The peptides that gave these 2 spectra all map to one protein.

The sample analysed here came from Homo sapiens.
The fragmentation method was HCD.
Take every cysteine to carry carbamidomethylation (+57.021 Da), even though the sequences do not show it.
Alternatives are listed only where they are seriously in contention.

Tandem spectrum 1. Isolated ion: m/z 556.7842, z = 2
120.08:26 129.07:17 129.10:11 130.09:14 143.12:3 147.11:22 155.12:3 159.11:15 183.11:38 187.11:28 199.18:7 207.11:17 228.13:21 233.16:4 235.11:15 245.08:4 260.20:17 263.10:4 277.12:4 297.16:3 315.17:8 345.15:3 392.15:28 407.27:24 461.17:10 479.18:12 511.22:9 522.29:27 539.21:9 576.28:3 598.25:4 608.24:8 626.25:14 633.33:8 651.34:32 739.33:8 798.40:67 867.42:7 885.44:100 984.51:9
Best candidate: GAVSFEDFIK
Confidence: 99%
Runners-up: nothing close
Peak annotations: [(885.44, "y7"), (798.40, "y6"), (651.34, "y5"), (187.11, "VS internal"), (392.15, "FED internal"), (522.29, "y4"), (120.08, "Imm-F"), (407.27, "y3"), (147.11, "y1"), (228.13, "b3"), (129.07, "b2"), (207.11, "SF-CO internal"), (260.20, "y2"), (159.11, "VS-CO internal"), (235.11, "SF internal"), (130.09, "y1-NH3"), (479.18, "SFED internal"), (129.10, "y1-H2O"), (984.51, "y8"), (539.21, "FEDF internal"), (633.33, "y5-H2O"), (315.17, "b4"), (867.42, "y7-H2O"), (245.08, "ED internal"), (277.12, "FE internal"), (263.10, "DF internal"), (297.16, "b4-H2O")]

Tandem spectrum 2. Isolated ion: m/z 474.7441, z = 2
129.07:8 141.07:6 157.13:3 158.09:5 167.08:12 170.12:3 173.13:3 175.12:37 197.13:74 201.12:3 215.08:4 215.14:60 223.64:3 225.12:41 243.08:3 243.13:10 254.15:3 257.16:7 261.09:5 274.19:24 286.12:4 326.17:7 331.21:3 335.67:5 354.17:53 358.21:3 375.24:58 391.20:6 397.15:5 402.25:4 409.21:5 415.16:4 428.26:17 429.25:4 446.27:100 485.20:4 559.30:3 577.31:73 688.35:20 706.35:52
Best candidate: ELEMATVR
Confidence: 99%
Runners-up: nothing close
Peak annotations: [(446.27, "y4"), (577.31, "y5"), (215.14, "a2"), (375.24, "y3"), (354.17, "b3-H2O"), (706.35, "y6"), (225.12, "b2-H2O"), (175.12, "y1"), (274.19, "y2"), (688.35, "y6-H2O"), (428.26, "y4-H2O"), (243.13, "b2"), (257.16, "y2-NH3"), (261.09, "EM internal"), (158.09, "y1-NH3"), (485.20, "b4-H2O"), (358.21, "y3-NH3"), (173.13, "TV-CO internal"), (201.12, "TV internal"), (223.64, "y4 2+"), (243.08, "EM-H2O internal"), (559.30, "y5-H2O")]

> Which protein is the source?
Kv channel-interacting protein 4 (KCNIP4, Q6PIL6).

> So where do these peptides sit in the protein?
ELEMATVR (60-67), GAVSFEDFIK (138-147).

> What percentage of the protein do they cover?
7%, that is 18 of 250 residues.